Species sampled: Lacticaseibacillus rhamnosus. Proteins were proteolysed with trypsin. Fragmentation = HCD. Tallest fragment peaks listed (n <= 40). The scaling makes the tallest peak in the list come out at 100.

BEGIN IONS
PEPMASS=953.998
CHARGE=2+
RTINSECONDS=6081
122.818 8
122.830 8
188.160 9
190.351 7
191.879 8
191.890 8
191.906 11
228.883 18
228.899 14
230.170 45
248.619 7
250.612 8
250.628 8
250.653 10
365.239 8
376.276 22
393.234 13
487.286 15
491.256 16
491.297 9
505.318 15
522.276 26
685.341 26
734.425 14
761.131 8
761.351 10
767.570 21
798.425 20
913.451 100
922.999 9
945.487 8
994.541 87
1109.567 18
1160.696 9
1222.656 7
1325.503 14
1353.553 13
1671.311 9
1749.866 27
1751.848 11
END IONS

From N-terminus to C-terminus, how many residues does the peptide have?
Peptide length = 11 residues.

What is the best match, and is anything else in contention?
[TMT6plex]-YEYIDPYTQEK[TMT6plex]
Confidence in the match: 99%

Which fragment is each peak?
913.451 -> b5, 994.541 -> y6, 230.170 -> cleaved tag, 522.276 -> b2, 685.341 -> b3, 376.276 -> y1, 798.425 -> b4, 1109.567 -> y7, 505.318 -> y2, 734.425 -> y4, 393.234 -> b1, 365.239 -> a1, 945.487 -> precursor-NH3²⁺, 1222.656 -> y8

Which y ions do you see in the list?
y1, y2, y4, y6, y7 and y8.

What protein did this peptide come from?
KxYKxGKxW signal peptide domain-containing protein (E6L36_06885, A0A7X2J5C7), residues 240 to 250.